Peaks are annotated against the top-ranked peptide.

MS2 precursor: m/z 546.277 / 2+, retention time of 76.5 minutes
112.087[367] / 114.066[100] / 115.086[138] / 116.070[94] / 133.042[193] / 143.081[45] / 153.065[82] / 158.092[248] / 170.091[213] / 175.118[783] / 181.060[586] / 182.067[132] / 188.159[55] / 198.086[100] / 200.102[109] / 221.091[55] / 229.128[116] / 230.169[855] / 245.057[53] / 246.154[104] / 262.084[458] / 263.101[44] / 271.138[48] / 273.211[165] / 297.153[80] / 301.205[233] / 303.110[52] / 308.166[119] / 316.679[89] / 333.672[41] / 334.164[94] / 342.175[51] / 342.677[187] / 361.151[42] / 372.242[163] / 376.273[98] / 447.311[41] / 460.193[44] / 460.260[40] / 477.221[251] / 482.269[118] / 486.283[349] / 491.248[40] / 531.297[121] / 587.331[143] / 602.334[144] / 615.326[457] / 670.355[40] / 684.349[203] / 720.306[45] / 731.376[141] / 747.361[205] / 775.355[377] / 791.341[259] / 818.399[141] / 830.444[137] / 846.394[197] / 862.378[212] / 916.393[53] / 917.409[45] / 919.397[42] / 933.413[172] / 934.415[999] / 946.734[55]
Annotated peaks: 112.087: immonium R-NH3, 133.042: immonium C(cam), 158.092: y1-NH3, 175.118: y1, 229.128: y2-NH3, 230.169: cleaved tag, 246.154: y2, 273.211: a1, 301.205: b1, 303.110: int C(cam)AA, 372.242: b2, 460.193: y4-NH3, 477.221: y4, 486.283: b3, 587.331: a4, 615.326: b4, 720.306: y6, 747.361: a5, 775.355: b5, 791.341: y7, 818.399: a6, 846.394: b6
Call: (tmt)-AANEC(cam)AAR
Confidence: 99%
Elemental formula: C40[13C]4H75N14[15N]O15S | Calculated mass: 1090.5392 Da | Share of listed intensity explained: 50% | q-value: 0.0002 | Source protein: Uncharacterized protein (CHLRE_07g354850v5, A0A2K3DLM1) | Taxon: Chlamydomonas reinhardtii

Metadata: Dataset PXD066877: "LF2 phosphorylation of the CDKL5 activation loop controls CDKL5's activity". Taxon: Chlamydomonas reinhardtii. Sample conditions: method: TMT 6-plex, Q Exactive Plus. The digest was prepared with trypsin. Which fragmentation method? HCD.